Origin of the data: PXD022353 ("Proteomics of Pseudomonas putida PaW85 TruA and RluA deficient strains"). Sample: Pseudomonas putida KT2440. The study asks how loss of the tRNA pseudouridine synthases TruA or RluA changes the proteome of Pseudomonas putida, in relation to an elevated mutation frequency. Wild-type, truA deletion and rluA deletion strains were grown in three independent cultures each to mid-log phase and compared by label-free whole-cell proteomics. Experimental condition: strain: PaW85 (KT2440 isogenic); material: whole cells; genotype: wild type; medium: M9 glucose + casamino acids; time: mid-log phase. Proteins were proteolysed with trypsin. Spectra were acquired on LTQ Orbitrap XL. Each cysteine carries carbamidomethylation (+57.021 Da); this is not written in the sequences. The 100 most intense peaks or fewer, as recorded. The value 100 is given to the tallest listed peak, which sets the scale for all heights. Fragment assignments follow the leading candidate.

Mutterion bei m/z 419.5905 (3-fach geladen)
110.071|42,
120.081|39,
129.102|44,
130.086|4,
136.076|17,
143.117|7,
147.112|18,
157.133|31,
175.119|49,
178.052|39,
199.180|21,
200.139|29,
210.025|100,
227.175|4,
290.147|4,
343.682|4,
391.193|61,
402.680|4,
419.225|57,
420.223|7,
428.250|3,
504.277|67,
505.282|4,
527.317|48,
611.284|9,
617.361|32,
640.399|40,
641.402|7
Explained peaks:
  175.119 y1 +R
  290.147 y2 +D
  391.193 y3 +T
  504.277 y4 +L
  617.361 y5 +L
  428.250 b4
  527.317 b5 +V
  640.399 b6 +L
  199.180 LL-CO internal
  227.175 LL internal
  505.282 y4 M+1
  641.402 b6 M+1
Call: KGIEVLLLTDR (99%)
Modifications: none; Elemental formula: C56H101N15O17; Monoisotopic mass: 1255.7500 Da; Precursor mass error: -0.3 ppm; Share of listed intensity explained: 43%; Bonds covered: 7 of 10; Neutral mass: 1255.750 Da; Residues whose order the peaks leave open: K1-E4